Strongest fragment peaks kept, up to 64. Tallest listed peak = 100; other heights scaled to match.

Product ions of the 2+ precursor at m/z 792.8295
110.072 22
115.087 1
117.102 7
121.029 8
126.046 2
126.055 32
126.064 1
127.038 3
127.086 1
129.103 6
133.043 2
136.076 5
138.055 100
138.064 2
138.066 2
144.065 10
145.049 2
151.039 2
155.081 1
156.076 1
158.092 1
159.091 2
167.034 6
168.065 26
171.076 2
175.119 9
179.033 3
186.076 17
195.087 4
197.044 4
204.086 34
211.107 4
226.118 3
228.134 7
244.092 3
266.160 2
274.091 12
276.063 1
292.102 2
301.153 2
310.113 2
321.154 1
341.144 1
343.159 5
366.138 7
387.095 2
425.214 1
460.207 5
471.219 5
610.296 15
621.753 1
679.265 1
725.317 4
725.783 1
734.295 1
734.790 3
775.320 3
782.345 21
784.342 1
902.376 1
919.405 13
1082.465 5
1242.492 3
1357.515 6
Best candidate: VQDC(+57.02)YHGDGQSYR
Assignment confidence: confident, 99%
PTMs: carbamidomethylation on C4; Formula: C65H93N21O24S; Theoretical neutral mass: 1583.6423 Da; Precursor mass error: +1.4 ppm; Intensity explained: 30%; Cleavages seen: 9 of 12; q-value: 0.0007; Neutral mass: 1583.644 Da; Termini: one end was not made by the enzyme
Matched peaks:
immonium H	110.072
y7	782.345
y5	610.296
y8	919.405
y1	175.119
b2	228.134
y11	1357.515
immonium Y	136.076
y8(2+)	460.207
y9	1082.465
b3	343.159
y6	725.317
b2-NH3	211.107
y10	1242.492
y12-NH3(2+)	734.790
immonium C(cam)	133.043
HGD internal	310.113
y11(2+)	679.265
y10(2+)	621.753
y2-NH3	321.154
y3	425.214
y1-NH3	158.092
y8-NH3	902.376
y12-H2O(2+)	734.295

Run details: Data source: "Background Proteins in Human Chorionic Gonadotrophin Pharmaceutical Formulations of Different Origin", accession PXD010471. The sample comes from Homo sapiens. The protease used was trypsin. Mass spectrometer: Q Exactive. Fragmentation method: HCD.